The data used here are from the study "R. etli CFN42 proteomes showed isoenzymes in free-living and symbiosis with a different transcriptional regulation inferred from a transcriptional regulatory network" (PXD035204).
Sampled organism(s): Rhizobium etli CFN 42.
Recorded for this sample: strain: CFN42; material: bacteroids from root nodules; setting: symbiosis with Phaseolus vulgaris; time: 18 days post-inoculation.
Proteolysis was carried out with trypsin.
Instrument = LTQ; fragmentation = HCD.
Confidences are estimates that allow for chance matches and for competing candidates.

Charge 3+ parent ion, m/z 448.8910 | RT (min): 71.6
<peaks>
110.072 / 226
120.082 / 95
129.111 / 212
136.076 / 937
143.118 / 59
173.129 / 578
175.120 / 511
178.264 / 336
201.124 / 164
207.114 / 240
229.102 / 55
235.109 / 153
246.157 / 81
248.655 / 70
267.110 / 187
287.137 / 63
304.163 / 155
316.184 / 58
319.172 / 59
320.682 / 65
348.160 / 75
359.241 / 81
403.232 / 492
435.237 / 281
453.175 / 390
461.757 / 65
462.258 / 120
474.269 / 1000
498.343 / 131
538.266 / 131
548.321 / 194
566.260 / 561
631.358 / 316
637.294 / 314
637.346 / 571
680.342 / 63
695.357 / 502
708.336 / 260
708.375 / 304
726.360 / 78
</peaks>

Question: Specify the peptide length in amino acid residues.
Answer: 12 residues long.

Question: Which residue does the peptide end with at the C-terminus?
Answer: It is arginine (R).

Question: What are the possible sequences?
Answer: HEADLAAYAVER
Reliability: very strong, 99%

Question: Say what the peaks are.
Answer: [(175.120, "y1"), (304.163, "y2"), (403.232, "y3"), (474.269, "y4"), (319.172, "y5++"), (708.375, "y6"), (267.110, "b2"), (453.175, "b4"), (566.260, "b5"), (637.294, "b6"), (708.336, "b7"), (287.137, "y2-NH3"), (538.266, "a5"), (680.342, "a7"), (207.114, "internal-AY-CO"), (235.109, "internal-AY"), (110.072, "imm(H)"), (136.076, "imm(Y)")]

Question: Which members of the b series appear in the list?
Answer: b2, b4, b5, b6 and b7.

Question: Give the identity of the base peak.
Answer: The m/z 474.269 peak is y4, meaning the last 4 residues (AVER), charge 1+.

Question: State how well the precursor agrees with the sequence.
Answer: Calculated m/z: 448.8896; error: +3.1 ppm.

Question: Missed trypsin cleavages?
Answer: No, none.